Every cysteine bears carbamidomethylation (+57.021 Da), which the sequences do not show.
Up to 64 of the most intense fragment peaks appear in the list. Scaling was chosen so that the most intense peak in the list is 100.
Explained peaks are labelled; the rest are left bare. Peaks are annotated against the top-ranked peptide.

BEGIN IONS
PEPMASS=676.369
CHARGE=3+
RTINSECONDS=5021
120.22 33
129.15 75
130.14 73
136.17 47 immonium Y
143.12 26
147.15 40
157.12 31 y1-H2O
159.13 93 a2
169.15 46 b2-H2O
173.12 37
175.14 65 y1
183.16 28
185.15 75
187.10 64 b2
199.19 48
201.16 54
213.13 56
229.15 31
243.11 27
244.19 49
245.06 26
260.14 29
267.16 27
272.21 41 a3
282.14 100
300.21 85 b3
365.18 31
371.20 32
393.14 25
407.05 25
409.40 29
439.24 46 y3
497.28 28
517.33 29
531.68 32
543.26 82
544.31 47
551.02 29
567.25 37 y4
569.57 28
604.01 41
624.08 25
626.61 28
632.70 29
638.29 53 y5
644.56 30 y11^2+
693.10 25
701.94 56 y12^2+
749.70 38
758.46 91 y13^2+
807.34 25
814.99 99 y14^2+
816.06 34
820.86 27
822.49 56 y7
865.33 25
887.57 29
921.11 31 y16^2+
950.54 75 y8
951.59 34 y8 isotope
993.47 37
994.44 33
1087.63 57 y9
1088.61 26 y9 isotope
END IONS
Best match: VSLVIIDEAHQAIAQTYR (prob. 0.99)
Formula: C90H147N25O28
Theoretical neutral mass: 2026.0847 Da
Share of listed intensity explained: 41%
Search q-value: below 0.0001
Protein: Type III restriction enzyme (MSMEI_1204, I7F7X4)
Location: 293-310
Organism: Mycolicibacterium smegmatis
Neutral mass: 2026.085 Da
Order not shown by the fragments: V1-S2, E8-A9, A12-I13, T16-Y17

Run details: The sample material stems from Mycolicibacterium smegmatis. Whole-cell proteomics of Mycobacterium smegmatis wild type and a nagA deletion mutant grown in 7H9 medium to mid-exponential phase. The study asks how loss of the GlcNAc-6-P deacetylase NagA changes cell wall related protein abundance. Sample conditions: material: whole cells; medium: Middlebrook 7H9; time: mid-exponential phase (OD600 0.8); genotype: wild type. The protein sample was treated with trypsin for digestion. The mass spectrometer was Orbitrap Fusion. The fragment scans are low resolution (about ±0.5 m/z).